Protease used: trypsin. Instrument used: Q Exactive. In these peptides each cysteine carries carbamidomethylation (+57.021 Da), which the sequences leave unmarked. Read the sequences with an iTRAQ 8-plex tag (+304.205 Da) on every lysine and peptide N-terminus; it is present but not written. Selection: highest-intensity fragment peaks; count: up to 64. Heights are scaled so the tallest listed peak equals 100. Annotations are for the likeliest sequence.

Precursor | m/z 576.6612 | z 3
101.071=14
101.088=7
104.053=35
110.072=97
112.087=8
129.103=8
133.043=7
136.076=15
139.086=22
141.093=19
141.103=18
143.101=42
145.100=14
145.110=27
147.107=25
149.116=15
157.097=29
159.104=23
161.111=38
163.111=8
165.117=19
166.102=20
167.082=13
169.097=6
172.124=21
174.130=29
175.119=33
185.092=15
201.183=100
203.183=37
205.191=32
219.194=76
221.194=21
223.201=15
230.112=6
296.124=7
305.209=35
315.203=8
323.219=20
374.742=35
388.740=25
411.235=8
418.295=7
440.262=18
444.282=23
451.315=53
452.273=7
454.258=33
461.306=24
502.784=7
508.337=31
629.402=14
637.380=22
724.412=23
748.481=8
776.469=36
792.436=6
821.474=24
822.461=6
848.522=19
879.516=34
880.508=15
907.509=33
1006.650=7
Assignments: 451.32 y1+, 508.34 y2+, 637.38 y3+, 724.41 y4+, 411.24 y5++, 629.40 b3+, 315.20 b3++, 776.47 b4+, 388.74 b4++, 907.51 b5+, 454.26 b5++, 502.78 b6++, 879.52 a5+, 104.05 imm M, 112.09 imm R-NH3, 305.21 tag ion
Possible identities:
1) RPAFMPSEGK: almost certain, 99%
Calculated monoisotopic mass: 1726.9650 Da
Precursor mass error: -1.9 ppm
Share of listed intensity explained: 27%
Cleavages seen: 7 of 9
Neutral mass: 1726.962 Da